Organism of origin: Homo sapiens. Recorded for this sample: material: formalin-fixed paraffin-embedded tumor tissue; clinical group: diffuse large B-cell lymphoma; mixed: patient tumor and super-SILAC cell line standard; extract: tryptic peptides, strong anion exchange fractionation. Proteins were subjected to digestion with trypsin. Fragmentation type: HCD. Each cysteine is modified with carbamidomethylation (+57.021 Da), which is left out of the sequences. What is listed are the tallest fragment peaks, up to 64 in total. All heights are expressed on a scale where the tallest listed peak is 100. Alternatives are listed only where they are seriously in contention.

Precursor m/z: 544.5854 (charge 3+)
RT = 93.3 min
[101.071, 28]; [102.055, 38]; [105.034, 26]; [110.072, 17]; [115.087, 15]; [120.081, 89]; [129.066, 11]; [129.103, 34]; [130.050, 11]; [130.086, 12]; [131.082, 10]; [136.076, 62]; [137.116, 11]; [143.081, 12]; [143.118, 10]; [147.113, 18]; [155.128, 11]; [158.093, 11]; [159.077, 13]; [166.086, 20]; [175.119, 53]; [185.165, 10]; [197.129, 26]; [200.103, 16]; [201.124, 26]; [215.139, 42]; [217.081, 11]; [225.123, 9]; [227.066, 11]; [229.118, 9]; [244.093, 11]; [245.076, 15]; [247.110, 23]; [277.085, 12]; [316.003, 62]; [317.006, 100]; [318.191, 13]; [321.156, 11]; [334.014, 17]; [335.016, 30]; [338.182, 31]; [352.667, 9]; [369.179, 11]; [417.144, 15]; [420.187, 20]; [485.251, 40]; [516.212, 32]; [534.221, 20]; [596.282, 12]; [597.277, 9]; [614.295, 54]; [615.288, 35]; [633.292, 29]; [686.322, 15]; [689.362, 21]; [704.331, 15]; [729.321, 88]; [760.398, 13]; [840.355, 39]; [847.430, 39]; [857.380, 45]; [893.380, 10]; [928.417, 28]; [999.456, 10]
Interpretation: VM(+15.99)EGTVAAQDEFYR [99%]
Matched intensity: 60%; Source protein: Tyrosine-protein kinase CSK (CSK, P41240); Residues: 172-185; Species: Homo sapiens; Neutral mass: 1630.734 Da
Fragment annotation: 120.081 immonium F, 729.321 y5+, 136.076 immonium Y, 614.295 y4+, 175.119 y1+, 857.380 y6+, 485.251 y3+, 840.355 y6-NH3+, 102.055 immonium E, 516.212 b5-H2O+, 338.182 y2+, 633.292 b6+, 928.417 y7+, 101.071 immonium Q, 201.124 int. TV, 247.110 b2+, 534.221 b5+, 420.187 y6-H2O++, 200.103 int. AQ, 686.322 b7-H2O+, 115.087 int. AA-CO, 245.076 int. DE, 704.331 b7+, 159.077 int. GT, 277.085 int. M(+15.99)E, 596.282 y4-H2O+, 143.081 int. AA, 227.066 int. DE-H2O, 321.156 y2-NH3+, 158.093 y1-NH3+, 244.093 int. QD, 369.179 b4-CH4SO+, 217.081 int. DE-CO, 999.456 y8+, 131.082 int. GT-CO